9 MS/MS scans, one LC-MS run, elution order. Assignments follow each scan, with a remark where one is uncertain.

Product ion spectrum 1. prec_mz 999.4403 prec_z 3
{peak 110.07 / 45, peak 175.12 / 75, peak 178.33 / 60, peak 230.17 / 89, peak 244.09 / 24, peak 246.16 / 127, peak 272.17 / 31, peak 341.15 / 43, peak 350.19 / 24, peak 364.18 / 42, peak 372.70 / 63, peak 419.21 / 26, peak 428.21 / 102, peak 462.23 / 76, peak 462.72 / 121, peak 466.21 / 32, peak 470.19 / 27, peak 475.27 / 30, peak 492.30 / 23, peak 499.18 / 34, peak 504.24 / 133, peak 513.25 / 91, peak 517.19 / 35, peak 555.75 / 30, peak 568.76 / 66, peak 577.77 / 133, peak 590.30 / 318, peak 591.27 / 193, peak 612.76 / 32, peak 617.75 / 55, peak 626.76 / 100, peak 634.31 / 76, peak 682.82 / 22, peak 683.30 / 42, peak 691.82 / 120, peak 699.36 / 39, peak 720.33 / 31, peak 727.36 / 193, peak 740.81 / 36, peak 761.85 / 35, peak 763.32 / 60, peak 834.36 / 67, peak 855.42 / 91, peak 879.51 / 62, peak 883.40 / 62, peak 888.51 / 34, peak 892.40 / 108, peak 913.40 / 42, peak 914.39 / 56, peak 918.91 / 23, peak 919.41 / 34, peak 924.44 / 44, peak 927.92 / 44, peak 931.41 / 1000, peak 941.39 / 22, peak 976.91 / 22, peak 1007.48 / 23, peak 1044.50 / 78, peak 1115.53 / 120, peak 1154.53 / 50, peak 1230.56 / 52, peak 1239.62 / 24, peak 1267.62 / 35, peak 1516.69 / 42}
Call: [TMT6plex]-TGSDHQS[Phospho]TELDGTQDAIPAGDESEAR [near certain]
Elemental formula: C114[13C]4H188N34[15N]O54P
Share of listed intensity explained: 83%
Peptide ends: one end was not made by the enzyme
Peak assignments:
imm. H: 110.07
y1: 175.12
tag ion: 230.17
internal QD: 244.09
y2: 246.16
internal PAGD: 341.15
b5++: 364.18
b6-H2O++: 419.21
b6++: 428.21
y4: 462.23
b7-H3PO4++: 462.72
y9++: 466.21
internal PAGDE: 470.19
b3: 475.27
b8-H3PO4++: 513.25
b9-H3PO4++: 577.77
b4: 590.30
y5: 591.27
b9-H2O++: 617.75
b9++: 626.76
b10-H3PO4++: 634.31
b10++: 683.30
b11-H3PO4++: 691.82
a5: 699.36
b12-H3PO4++: 720.33
b5: 727.36
b11++: 740.81
y7: 763.32
y8: 834.36
b6: 855.42
b15-H3PO4++: 892.40
y9-H2O: 913.40
y9-NH3: 914.39
b7-H3PO4: 924.44
b16-H3PO4++: 927.92
y9: 931.41
b15++: 941.39
b16++: 976.91
y10: 1044.50
y11: 1115.53
b9-H3PO4: 1154.53
y12: 1230.56
b10-H3PO4: 1267.62
y15: 1516.69

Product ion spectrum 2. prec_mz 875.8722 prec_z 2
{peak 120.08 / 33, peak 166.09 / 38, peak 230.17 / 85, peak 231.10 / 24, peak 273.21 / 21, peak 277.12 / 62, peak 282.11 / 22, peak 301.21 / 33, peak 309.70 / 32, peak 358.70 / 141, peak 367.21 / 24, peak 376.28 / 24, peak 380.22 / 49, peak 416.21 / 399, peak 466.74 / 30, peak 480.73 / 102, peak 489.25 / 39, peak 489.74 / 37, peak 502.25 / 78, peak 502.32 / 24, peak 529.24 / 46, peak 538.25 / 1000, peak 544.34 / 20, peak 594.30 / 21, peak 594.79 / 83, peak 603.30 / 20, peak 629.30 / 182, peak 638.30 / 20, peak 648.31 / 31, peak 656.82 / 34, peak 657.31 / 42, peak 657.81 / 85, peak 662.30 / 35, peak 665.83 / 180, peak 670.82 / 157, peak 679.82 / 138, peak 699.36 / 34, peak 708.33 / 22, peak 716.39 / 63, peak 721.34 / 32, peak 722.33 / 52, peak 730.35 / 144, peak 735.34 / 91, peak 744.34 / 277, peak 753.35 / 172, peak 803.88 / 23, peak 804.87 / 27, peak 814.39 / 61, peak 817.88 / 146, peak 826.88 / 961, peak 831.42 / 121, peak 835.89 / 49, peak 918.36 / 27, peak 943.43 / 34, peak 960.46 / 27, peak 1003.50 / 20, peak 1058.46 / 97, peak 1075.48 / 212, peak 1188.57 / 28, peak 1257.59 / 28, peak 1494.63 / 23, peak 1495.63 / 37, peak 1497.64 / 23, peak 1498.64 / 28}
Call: [TMT6plex]-ASRGDDEDIS[Phospho]TEF [likely] or [TMT6plex]-ASRGDDEDIST[Phospho]EF [long shot]
The site of the modification is ambiguous.
Peak assignments under the best match:
imm. F: 120.08
y1: 166.09
tag ion: 230.17
internal TE: 231.10
a1: 273.21
y2-H2O: 277.12
b1: 301.21
b6++: 416.21
b7++: 480.73
b8-H2O++: 529.24
b8++: 538.25
b3: 544.34
b9++: 594.79
b10-H3PO4++: 629.30
b11-H3PO4++: 679.82
b5-NH3: 699.36
b5: 716.39
b12-H3PO4++: 744.34
b6-NH3: 814.39
prec-H3PO4++: 826.88
b6: 831.42
b7-NH3: 943.43
b7: 960.46
b8-NH3: 1058.46
b8: 1075.48
b9: 1188.57
b10-H3PO4: 1257.59

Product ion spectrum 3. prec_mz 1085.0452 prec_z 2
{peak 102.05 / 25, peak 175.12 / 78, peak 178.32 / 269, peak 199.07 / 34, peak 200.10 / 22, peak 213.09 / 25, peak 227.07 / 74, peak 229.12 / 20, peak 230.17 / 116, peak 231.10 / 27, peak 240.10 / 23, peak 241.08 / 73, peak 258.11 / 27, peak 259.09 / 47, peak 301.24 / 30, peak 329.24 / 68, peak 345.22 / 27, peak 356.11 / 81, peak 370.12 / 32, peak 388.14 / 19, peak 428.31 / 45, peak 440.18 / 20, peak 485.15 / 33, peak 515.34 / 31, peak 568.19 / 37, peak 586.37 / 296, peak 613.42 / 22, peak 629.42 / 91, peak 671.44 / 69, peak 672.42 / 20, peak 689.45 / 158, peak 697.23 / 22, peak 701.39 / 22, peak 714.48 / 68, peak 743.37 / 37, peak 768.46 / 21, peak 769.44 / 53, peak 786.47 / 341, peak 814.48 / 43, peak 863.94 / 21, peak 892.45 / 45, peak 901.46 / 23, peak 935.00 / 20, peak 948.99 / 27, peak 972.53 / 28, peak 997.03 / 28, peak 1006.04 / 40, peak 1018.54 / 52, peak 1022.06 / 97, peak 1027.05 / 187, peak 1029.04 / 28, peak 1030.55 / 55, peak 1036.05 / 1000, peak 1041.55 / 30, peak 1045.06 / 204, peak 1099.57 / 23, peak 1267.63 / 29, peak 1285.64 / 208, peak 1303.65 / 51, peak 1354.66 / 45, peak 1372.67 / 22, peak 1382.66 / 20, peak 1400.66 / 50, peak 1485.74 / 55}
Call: [TMT6plex]-VVSRN[Deamidated]GES[Phospho]SELDLQGIR [very likely]
Elemental formula: C84[13C]4H151N25[15N]O35P
Share of listed intensity explained: 58%
Peak assignments:
imm. E: 102.05
y1: 175.12
internal LD: 229.12
tag ion: 230.17
a1: 301.24
b1: 329.24
y3: 345.22
b2: 428.31
b3: 515.34
y5: 586.37
b4: 671.44
y6: 701.39
b12-H3PO4++: 743.37
b5-H2O: 768.46
b5-NH3: 769.44
b5: 786.47
y7: 814.48
b14-H3PO4++: 863.94
b15-H3PO4++: 892.45
b16-H3PO4++: 948.99
b7: 972.53
y9: 1030.55
prec-H3PO4++: 1036.05
b8-H3PO4: 1041.55
y10-H3PO4: 1099.57
y12-H3PO4: 1285.64
y13-H3PO4: 1400.66
b12-H3PO4: 1485.74

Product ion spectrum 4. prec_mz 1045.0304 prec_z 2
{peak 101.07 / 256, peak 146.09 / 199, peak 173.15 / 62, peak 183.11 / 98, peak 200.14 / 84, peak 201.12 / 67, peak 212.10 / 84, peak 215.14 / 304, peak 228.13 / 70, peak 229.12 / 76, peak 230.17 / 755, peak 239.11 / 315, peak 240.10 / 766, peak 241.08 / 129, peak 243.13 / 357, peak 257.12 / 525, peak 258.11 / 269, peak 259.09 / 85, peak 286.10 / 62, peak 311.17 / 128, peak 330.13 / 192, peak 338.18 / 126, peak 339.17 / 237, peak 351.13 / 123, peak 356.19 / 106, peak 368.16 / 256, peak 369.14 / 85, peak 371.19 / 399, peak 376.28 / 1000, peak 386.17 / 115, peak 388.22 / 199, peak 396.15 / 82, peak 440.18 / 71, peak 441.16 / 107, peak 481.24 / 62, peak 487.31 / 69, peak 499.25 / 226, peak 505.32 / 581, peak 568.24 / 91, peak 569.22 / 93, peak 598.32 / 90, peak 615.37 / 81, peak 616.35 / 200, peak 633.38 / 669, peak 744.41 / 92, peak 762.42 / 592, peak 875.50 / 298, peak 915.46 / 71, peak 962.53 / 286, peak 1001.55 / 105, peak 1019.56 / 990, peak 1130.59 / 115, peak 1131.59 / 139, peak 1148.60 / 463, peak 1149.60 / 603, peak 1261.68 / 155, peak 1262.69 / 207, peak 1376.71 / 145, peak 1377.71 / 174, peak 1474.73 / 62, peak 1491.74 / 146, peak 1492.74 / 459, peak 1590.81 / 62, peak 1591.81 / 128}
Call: LEQQVDDLEGSLEQEK[TMT6plex] [near certain]
Elemental formula: C85[13C]4H146N21[15N]O35
Share of listed intensity explained: 80%
Peak assignments:
imm. Q: 101.07
internal SL-H2O: 183.11
internal QV-CO: 200.14
internal SL: 201.12
a2: 215.14
internal QV: 228.13
internal DL: 229.12
tag ion: 230.17
internal EQ-H2O: 240.10
b2: 243.13
internal QQ: 257.12
internal EQ: 258.11
internal VDD: 330.13
internal QQV: 356.19
internal EQQ-H2O: 368.16
b3: 371.19
y1: 376.28
internal EQQ: 386.17
b4-H2O: 481.24
y2-H2O: 487.31
b4: 499.25
y2: 505.32
b5: 598.32
y3-H2O: 615.37
y3-NH3: 616.35
y3: 633.38
y4-H2O: 744.41
y4: 762.42
y5: 875.50
y6: 962.53
y7-H2O: 1001.55
y7: 1019.56
y8-H2O: 1130.59
y8-H2O M+1: 1131.59
y8: 1148.60
y8 M+1: 1149.60
y9: 1261.68
y9 M+1: 1262.69
y10: 1376.71
y10 M+1: 1377.71
y11: 1491.74
y12: 1590.81

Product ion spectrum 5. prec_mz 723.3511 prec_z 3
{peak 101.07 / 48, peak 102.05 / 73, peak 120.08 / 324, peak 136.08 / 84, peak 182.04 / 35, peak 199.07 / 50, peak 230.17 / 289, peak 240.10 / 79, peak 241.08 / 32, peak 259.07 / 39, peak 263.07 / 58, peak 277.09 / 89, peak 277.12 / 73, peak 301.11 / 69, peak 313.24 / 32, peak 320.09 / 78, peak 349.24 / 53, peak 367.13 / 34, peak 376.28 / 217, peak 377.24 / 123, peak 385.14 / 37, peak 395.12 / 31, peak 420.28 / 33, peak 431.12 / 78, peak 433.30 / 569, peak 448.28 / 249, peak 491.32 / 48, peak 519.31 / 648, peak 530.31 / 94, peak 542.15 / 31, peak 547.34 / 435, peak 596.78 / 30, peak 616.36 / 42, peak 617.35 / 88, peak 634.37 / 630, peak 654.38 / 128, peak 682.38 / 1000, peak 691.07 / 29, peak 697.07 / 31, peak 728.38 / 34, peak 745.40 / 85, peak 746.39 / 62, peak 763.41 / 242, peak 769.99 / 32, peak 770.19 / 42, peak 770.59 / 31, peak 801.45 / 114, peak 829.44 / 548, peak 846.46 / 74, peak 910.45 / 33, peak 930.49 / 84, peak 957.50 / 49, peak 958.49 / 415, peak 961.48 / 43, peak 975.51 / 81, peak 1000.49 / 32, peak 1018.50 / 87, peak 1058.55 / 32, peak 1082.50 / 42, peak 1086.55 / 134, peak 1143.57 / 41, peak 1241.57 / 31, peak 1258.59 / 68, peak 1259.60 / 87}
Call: [TMT6plex]-FAAYFQ[Deamidated]QGDM[Oxidation]ESNGK[TMT6plex] [likely] or [TMT6plex]-FAAYFQQ[Deamidated]GDM[Oxidation]ESNGK[TMT6plex] [long shot]
The site of the modification is ambiguous.
Peak assignments under the best match:
imm. Q: 101.07
imm. E: 102.05
imm. F: 120.08
imm. Y: 136.08
tag ion: 230.17
internal M[Oxidation]E-H2O: 259.07
internal DM[Oxidation]: 263.07
internal M[Oxidation]E: 277.09
internal FQ[Deamidated]: 277.12
internal QGD: 301.11
internal GDM[Oxidation]: 320.09
a1: 349.24
y1: 376.28
b1: 377.24
a2: 420.28
y2: 433.30
b2: 448.28
a3: 491.32
b3: 519.31
y3-NH3: 530.31
y3: 547.34
y9-H2O++: 596.78
y4-H2O: 616.36
y4-NH3: 617.35
y4: 634.37
a4: 654.38
b4: 682.38
y5-H2O: 745.40
y5-NH3: 746.39
y5: 763.41
a5: 801.45
b5: 829.44
y6-CH4SO: 846.46
y6: 910.45
a6: 930.49
b6: 958.49
y7-CH4SO: 961.48
y8-CH4SO: 1018.50
a7: 1058.55
y8: 1082.50
b7: 1086.55
b8: 1143.57
b9-NH3: 1241.57
b9: 1258.59
b9 M+1: 1259.60

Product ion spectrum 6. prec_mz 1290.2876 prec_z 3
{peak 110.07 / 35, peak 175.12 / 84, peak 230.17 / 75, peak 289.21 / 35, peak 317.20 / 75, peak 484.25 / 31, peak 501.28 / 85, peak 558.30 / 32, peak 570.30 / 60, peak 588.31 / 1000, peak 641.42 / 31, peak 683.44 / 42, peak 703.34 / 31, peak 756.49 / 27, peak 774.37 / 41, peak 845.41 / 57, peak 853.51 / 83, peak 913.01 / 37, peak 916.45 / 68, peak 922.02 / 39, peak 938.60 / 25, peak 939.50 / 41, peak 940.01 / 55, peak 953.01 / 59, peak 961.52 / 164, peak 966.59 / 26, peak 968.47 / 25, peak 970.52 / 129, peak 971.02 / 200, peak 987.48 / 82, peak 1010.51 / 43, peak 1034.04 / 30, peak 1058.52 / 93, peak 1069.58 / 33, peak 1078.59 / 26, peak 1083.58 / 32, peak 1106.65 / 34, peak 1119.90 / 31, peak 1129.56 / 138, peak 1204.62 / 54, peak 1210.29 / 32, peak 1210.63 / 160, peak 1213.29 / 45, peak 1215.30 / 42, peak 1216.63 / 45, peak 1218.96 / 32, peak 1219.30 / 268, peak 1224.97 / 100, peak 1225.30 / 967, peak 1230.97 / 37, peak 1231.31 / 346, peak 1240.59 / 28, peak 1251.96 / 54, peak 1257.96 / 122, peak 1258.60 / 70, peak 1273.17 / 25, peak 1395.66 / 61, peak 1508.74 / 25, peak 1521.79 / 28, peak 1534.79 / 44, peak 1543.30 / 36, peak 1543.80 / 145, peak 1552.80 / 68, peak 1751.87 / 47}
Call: [TMT6plex]-SPLRTS[Phospho]LAS[Phospho]LRSEQSN[Deamidated]GSVLHEAAAAAADSPAGTR [very likely]
Elemental formula: C151[13C]4H261N48[15N]O62P2
Share of listed intensity explained: 41%
Peak assignments:
imm. H: 110.07
y1: 175.12
tag ion: 230.17
a1: 289.21
b1: 317.20
y5-NH3: 484.25
y5: 501.28
y6-H2O: 570.30
y6: 588.31
b4: 683.44
y7: 703.34
y8: 774.37
y9: 845.41
b6-H3PO4: 853.51
y10: 916.45
b7-H3PO4: 966.59
y21-H2O++: 968.47
y11: 987.48
b16-H3PO4++: 1010.51
y12: 1058.52
y13: 1129.56
b9-H3PO4: 1204.62
y14-H2O: 1240.59
y14: 1258.60
y15: 1395.66
y16: 1508.74
y19: 1751.87

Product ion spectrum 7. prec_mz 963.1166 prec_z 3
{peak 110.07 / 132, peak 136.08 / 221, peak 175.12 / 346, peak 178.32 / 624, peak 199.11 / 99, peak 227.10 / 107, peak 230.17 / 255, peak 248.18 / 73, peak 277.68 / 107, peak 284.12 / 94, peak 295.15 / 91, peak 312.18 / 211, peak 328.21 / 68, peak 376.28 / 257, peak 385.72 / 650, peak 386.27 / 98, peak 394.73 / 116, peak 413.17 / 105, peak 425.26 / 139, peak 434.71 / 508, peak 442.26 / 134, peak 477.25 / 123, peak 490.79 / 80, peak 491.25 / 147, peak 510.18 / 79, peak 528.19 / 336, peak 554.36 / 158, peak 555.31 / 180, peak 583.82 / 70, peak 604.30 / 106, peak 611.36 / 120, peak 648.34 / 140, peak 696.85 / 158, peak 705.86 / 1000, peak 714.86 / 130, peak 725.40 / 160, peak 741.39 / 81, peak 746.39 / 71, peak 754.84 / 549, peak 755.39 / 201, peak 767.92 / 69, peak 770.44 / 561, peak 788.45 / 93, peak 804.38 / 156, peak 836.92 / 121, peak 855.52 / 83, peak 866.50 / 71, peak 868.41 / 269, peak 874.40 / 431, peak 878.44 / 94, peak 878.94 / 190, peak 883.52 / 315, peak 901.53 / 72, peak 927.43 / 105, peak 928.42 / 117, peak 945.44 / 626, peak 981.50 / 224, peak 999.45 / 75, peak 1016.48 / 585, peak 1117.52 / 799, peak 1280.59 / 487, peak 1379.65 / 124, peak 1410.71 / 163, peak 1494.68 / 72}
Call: [TMT6plex]-RVS[Phospho]TDLPEGQ[Deamidated]DVYTAAC[Methylthio]NSVIHR [very likely]
Elemental formula: C115[13C]4H193N33[15N]O43PS2
Share of listed intensity explained: 83%
Peak assignments:
imm. H: 110.07
imm. Y: 136.08
y1: 175.12
internal PE-CO: 199.11
internal PE: 227.10
tag ion: 230.17
b3-H3PO4++: 277.68
internal PEG: 284.12
y2-NH3: 295.15
y2: 312.18
b4-H3PO4++: 328.21
b5-H3PO4++: 385.72
b1: 386.27
internal PEGQ[Deamidated]: 413.17
y3: 425.26
b5++: 434.71
b6-H3PO4++: 442.26
b7-H3PO4++: 490.79
b6++: 491.25
internal PEGQ[Deamidated]D: 528.19
b3-H3PO4: 554.36
b8-H3PO4++: 555.31
b9-H3PO4++: 583.82
b8++: 604.30
y5: 611.36
b10-H3PO4++: 648.34
b11-H3PO4++: 705.86
y6: 725.40
b11++: 754.84
b12-H3PO4++: 755.39
b5-H3PO4: 770.44
b12++: 804.38
b13-H3PO4++: 836.92
b5: 868.41
y7: 874.40
b6-H3PO4: 883.52
y8-H2O: 927.43
y8-NH3: 928.42
y8: 945.44
b6: 981.50
y9-NH3: 999.45
y9: 1016.48
y10: 1117.52
y11: 1280.59
y12: 1379.65
b11-H3PO4: 1410.71
y13: 1494.68

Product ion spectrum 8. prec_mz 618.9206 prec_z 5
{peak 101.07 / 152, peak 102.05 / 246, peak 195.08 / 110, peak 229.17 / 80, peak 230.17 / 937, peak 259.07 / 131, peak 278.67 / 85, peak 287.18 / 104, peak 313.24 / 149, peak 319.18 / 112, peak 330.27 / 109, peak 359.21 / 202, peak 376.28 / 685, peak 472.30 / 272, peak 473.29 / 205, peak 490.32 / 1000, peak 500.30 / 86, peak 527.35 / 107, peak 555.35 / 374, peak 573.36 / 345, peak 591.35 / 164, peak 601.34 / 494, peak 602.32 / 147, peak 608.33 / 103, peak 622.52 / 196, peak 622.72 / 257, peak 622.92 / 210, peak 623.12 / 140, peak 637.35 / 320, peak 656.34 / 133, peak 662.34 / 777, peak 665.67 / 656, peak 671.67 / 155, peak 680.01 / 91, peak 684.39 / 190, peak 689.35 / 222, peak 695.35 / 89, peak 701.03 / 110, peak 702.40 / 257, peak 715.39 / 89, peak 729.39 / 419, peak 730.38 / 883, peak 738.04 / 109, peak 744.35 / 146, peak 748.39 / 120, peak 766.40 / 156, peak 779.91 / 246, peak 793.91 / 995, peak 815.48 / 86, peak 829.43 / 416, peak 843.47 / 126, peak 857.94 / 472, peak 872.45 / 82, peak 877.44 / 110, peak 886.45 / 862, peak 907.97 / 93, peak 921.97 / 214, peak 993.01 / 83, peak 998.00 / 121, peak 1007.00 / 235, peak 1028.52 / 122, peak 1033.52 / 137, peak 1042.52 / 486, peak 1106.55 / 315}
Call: [TMT6plex]-ELEEISERLEEAGGATS[Dehydrated]AQIEM[Oxidation]NK[TMT6plex] [toss-up] or [TMT6plex]-ELEEISERLEEAGGAT[Dehydrated]SAQIEM[Oxidation]NK[TMT6plex] [long shot]
The site of the modification is ambiguous.
Peak assignments under the best match:
imm. Q: 101.07
imm. E: 102.05
tag ion: 230.17
y3-CH4SO++: 287.18
y3++: 319.18
b1: 359.21
y1: 376.28
b2: 472.30
y2-NH3: 473.29
y2: 490.32
y3-CH4SO: 573.36
b3: 601.34
b8++: 608.33
y3: 637.35
y4-CH4SO: 702.40
b10++: 729.39
b4: 730.38
y4-H2O: 748.39
y4: 766.40
b11++: 793.91
y5-CH4SO: 815.48
b12++: 829.43
b5: 843.47
b13++: 857.94
b14-H2O++: 877.44
b14++: 886.45
b15++: 921.97
b17-H2O++: 998.00
b17++: 1007.00
b18-H2O++: 1033.52
b18++: 1042.52
b19++: 1106.55

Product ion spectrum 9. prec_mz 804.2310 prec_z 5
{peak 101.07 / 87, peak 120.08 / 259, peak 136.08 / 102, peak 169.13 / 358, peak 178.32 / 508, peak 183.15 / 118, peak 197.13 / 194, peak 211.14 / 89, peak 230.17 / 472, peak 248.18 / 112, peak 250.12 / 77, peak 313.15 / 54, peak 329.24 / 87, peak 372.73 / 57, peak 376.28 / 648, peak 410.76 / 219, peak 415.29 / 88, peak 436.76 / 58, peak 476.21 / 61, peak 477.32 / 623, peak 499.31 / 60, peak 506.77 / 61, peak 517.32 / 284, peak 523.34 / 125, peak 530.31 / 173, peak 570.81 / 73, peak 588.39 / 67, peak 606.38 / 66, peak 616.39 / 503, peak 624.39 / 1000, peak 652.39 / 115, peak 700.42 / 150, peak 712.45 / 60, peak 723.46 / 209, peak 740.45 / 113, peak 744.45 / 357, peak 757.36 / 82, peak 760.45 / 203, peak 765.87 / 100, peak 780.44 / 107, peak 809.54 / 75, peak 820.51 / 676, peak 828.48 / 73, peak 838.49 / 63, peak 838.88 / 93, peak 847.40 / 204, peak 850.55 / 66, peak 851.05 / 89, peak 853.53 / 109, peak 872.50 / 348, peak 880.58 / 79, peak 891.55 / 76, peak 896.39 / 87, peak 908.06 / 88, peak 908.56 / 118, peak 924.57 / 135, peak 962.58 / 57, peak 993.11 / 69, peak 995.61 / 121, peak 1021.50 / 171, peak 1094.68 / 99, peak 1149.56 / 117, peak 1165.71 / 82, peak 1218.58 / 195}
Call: [TMT6plex]-VSTVQQC[Methylthio]QS[Phospho]PTNYLQGLN[Deamidated]GK[TMT6plex]PIIAAPVFTK[TMT6plex] [very likely]
Elemental formula: C168[13C]12H294N40[15N]3O53PS2
Share of listed intensity explained: 72%
Peak assignments:
imm. Q: 101.07
imm. F: 120.08
imm. Y: 136.08
internal PV-CO: 169.13
internal PI-CO: 183.15
internal PV: 197.13
internal PI: 211.14
tag ion: 230.17
internal PTN: 313.15
b1: 329.24
y1: 376.28
y5++: 410.76
internal GK[TMT6plex]: 415.29
internal PTNY: 476.21
y2: 477.32
b3-H2O: 499.31
b3: 517.32
internal N[Deamidated]GK[TMT6plex]: 530.31
a4: 588.39
y3-H2O: 606.38
b4: 616.39
y3: 624.39
y4: 723.46
b5: 744.45
y5: 820.51
y12++: 850.55
y12++ M+1: 851.05
b6: 872.50
y6: 891.55
y13++: 908.06
y13++ M+1: 908.56
y7: 962.58
y15++: 993.11
b7: 1021.50
b8: 1149.56
b9-H3PO4: 1218.58

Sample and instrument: organism=Mus musculus. The proteins were cleaved with trypsin. The mass spectrometer was Orbitrap Fusion Lumos.